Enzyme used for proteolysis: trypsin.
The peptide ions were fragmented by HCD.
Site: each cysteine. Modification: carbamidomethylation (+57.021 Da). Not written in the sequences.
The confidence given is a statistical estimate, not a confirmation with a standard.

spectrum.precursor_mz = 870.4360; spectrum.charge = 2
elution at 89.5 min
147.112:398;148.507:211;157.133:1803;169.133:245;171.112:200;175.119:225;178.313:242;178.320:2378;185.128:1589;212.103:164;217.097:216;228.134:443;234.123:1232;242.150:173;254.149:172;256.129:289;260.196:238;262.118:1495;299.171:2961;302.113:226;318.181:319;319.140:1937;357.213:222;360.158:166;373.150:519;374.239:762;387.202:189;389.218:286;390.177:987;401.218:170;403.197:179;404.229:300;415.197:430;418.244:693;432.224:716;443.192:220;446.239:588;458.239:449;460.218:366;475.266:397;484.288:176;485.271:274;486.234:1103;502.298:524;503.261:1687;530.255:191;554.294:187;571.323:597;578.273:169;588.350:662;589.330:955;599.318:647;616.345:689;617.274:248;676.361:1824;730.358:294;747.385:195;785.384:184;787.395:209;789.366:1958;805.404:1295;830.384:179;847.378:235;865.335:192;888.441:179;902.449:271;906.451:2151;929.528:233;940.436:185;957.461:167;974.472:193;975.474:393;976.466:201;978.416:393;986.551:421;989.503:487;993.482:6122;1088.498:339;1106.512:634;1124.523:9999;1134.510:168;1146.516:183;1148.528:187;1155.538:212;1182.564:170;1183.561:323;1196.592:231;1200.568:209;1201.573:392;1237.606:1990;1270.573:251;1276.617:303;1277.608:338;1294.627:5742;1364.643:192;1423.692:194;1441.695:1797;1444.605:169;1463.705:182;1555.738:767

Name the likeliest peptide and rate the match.
AINFGIMSTESSQNLK, probability 0.99

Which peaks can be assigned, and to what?
147.112 (y1), 157.133 (a2), 171.112 (internal GI), 185.128 (b2), 228.134 (internal IN), 234.123 (internal NF-CO), 260.196 (y2), 262.118 (internal NF), 299.171 (b3), 318.181 (internal FGI), 319.140 (internal NFG), 357.213 (y3-NH3), 374.239 (y3), 418.244 (a4), 432.224 (internal INFG), 446.239 (b4), 475.266 (a5), 484.288 (y4-H2O), 485.271 (y4-NH3), 486.234 (b5-NH3), 502.298 (y4), 503.261 (b5), 571.323 (y5-H2O), 588.350 (a6), 589.330 (y5), 599.318 (b6-NH3), 616.345 (b6), 676.361 (y6), 730.358 (b7-NH3), 747.385 (b7), 787.395 (y7-H2O), 805.404 (y7), 888.441 (y8-H2O), 906.451 (y8), 975.474 (y9-H2O), 976.466 (y9-NH3), 993.482 (y9), 1106.512 (y10-H2O), 1124.523 (y10), 1134.510 (b11-NH3), 1237.606 (y11), 1276.617 (y12-H2O), 1277.608 (y12-NH3), 1294.627 (y12), 1423.692 (y13-H2O), 1441.695 (y13), 1555.738 (y14)

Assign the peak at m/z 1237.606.
You are looking at y11 at m/z 1237.606, which corresponds to the last 11 residues (IMSTESSQNLK), charge 1+.

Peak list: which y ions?
y1, y2, y3, y4, y5, y6, y7, y8, y9, y10, y11, y12, y13 and y14.